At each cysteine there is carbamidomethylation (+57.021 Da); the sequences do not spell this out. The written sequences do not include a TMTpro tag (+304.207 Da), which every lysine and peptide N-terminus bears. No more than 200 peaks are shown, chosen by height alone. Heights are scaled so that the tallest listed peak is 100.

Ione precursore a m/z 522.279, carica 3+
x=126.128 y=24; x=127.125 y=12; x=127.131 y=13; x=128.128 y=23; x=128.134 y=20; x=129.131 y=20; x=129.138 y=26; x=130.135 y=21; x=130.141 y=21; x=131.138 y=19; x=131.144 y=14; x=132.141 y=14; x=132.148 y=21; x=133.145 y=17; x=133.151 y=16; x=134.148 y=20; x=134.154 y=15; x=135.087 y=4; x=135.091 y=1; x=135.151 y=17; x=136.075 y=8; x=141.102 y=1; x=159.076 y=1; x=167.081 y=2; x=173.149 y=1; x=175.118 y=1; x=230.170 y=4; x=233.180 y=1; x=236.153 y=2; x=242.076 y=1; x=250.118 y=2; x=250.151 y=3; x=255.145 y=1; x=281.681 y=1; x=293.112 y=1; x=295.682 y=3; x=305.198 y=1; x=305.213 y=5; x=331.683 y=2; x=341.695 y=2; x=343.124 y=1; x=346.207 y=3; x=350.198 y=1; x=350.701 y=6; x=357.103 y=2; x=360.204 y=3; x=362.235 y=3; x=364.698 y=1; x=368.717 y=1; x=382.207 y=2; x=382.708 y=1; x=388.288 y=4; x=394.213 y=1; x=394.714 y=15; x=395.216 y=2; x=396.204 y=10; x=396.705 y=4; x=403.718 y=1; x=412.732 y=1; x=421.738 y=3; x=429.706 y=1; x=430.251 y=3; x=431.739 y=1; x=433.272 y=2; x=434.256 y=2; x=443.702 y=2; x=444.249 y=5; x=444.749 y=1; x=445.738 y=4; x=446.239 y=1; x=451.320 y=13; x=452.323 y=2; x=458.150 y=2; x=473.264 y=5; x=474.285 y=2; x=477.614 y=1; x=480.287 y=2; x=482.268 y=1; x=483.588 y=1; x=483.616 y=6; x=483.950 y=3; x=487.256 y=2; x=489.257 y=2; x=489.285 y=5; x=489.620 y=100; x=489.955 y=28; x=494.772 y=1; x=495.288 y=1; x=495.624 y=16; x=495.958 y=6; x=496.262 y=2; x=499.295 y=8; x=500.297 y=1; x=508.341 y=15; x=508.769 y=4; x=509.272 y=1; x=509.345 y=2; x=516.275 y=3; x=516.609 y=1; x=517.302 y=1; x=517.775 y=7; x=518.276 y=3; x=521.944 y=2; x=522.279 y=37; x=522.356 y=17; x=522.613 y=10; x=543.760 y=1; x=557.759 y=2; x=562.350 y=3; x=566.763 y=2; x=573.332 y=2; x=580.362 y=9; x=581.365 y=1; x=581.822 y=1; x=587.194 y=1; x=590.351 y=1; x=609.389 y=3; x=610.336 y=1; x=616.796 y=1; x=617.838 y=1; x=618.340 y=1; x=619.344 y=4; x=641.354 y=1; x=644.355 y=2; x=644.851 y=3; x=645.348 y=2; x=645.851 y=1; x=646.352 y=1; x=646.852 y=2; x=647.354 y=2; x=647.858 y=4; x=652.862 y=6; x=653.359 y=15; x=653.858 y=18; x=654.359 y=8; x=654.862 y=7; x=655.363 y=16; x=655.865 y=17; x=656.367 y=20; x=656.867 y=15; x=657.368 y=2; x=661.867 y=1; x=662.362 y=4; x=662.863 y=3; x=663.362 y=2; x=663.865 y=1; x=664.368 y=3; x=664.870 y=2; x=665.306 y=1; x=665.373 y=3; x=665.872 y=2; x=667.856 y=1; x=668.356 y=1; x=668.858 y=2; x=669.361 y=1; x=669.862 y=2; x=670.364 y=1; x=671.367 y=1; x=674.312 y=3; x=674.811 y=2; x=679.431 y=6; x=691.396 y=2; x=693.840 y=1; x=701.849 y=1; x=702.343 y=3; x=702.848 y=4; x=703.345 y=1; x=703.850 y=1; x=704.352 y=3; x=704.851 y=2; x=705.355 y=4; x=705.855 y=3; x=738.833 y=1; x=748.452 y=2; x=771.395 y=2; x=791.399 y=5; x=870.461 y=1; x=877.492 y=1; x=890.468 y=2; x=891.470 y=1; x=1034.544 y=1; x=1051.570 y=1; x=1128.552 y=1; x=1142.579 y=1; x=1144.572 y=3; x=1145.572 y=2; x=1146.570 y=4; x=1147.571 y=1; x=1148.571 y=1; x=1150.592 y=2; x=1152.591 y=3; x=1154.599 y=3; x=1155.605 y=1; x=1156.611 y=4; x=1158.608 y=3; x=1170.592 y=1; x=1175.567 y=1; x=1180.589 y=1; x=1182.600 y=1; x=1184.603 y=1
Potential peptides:
#1 ERES(ph)VEK [99%]
Modified residues: phosphorylation on S4
Monoisotopic mass: 1563.8155 Da
Share of listed intensity explained: 56%
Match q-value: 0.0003
Precursor neutral mass: 1563.815 Da
Residues whose order the peaks leave open: none
Labelled peaks: y1 = 451.320, y2 = 580.362, y3 = 679.431, b1 = 434.256, b2²⁺ = 295.682, b3²⁺ = 360.204, b4²⁺ = 443.702, b6²⁺ = 557.759, y2-H2O = 562.350, y2-H2O²⁺ = 281.681, y4-H3PO4 = 748.452, y5-H3PO4 = 877.492, y6-H3PO4²⁺ = 517.302, b2-NH3 = 573.332, b4-H3PO4²⁺ = 394.714, b5-H3PO4²⁺ = 444.249, b6-H3PO4²⁺ = 508.769, precursor-H3PO4³⁺ = 489.620, precursor-H2O³⁺ = 516.275, precursor³⁺ = 522.279, cleaved tag = 305.213, reporter = 126.128, reporter = 127.125, reporter = 127.131, reporter = 128.128, reporter = 128.134, reporter = 129.131, reporter = 129.138, reporter = 130.135, reporter = 130.141, reporter = 131.138, reporter = 131.144, reporter = 132.141, reporter = 132.148, reporter = 133.145, reporter = 133.151, reporter = 134.148, reporter = 134.154, reporter = 135.151, b4-H3PO4²⁺ M+1 = 395.216, b5-H3PO4²⁺ M+1 = 444.749, y1 M+1 = 452.323, precursor-H3PO4³⁺ M+1 = 489.955, b6-H3PO4²⁺ M+1 = 509.272, precursor-H2O³⁺ M+1 = 516.609, precursor³⁺ M+1 = 522.613, y2 M+1 = 581.365

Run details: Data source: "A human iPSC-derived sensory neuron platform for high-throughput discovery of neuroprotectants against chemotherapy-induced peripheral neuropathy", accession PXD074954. This sample is of Homo sapiens origin. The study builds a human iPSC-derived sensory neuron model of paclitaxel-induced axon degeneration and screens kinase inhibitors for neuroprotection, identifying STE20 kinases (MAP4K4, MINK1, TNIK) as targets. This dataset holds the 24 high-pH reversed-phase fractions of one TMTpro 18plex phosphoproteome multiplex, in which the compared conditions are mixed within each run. Sample conditions: run type: fraction series; extract: Fe-NTA phosphopeptide enrichment; fraction: 9. Proteolysis: trypsin. These are HCD spectra acquired on Orbitrap Ascend.